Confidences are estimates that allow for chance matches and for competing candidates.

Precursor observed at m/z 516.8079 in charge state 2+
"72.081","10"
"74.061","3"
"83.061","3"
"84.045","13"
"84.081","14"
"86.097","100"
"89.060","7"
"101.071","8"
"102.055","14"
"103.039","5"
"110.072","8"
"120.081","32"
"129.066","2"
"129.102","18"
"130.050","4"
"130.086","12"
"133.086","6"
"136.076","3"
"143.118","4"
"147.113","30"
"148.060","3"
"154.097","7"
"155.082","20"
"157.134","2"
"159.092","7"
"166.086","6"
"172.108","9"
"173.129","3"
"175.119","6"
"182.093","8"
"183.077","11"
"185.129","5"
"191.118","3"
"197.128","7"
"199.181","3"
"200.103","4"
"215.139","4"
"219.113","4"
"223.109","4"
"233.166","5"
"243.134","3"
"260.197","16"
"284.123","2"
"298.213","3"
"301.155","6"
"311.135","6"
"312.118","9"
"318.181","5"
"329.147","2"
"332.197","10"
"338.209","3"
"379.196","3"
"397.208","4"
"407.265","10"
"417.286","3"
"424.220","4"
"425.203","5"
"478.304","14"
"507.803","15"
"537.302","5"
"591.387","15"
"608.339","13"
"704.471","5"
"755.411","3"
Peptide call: QAEILAFIK
Posterior probability: 99%
Elemental formula: C49H81N11O13 | Precursor error: -0.3 ppm | Explained intensity: 75% | Bond coverage: 7 of 8 | Order taken from the database: Q1-A2
Assignments: y1 = 147.113, y2 = 260.197, y3 = 407.265, y4 = 478.304, y5 = 591.387, y6 = 704.471, b2 = 200.103, b3 = 329.147, y1-H2O = 129.102, y1-NH3 = 130.086, b2-H2O = 182.093, b2-NH3 = 183.077, b3-H2O = 311.135, b3-NH3 = 312.118, b4-H2O = 424.220, b4-NH3 = 425.203, b5-H2O = 537.302, b6-H2O = 608.339, b7-H2O = 755.411, a1 = 101.071, a2 = 172.108, a3 = 301.155, precursor-H2O++ = 507.803, int(LA-CO) = 157.134, int(LA) = 185.129, int(AF-CO) = 191.118, int(EI-CO) = 215.139, int(AF) = 219.113, int(EI) = 243.134, int(ILA) = 298.213, int(LAF) = 332.197, imm E-H2O = 84.045, imm K-NH3 = 84.081, imm L/I = 86.097, imm E = 102.055, imm F = 120.081

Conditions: Cleavage enzyme: trypsin. Recorded on Q Exactive.